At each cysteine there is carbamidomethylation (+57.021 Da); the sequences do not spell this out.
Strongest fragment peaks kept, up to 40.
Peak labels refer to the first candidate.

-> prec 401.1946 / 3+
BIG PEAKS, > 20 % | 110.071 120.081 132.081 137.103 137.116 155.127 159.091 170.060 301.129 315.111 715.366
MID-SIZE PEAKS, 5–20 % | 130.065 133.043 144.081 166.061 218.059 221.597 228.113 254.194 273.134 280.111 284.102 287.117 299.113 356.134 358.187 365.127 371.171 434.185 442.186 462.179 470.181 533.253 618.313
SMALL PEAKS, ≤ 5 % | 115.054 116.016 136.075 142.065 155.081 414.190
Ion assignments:
110.071  Imm-H
120.081  Imm-F
133.043  Imm-C(cam)
136.075  Imm-Y
137.116  y1-H2O
155.127  y1
159.091  Imm-W
254.194  y2
315.111  int PGC
358.187  y6²⁺
365.127  int GCF
462.179  int PGCF
618.313  y5
715.366  y6
Candidate: WYHPGCFVK(+8.01)
Probability: 75%
Close rivals: none
Observed mass: 1200.562 Da

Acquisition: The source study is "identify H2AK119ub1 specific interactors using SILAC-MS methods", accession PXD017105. The sample material stems from Homo sapiens. Sample conditions: strain: HEK293T; material: nuclear extract pull-down; extract: mononucleosome pull-down, in-gel digest; bait: H2AK119ub1 mononucleosome and unmodified H2A mononucleosome mixed. Proteins were cut into peptides with trypsin. The spectra come from Q Exactive, and fragmentation was by HCD.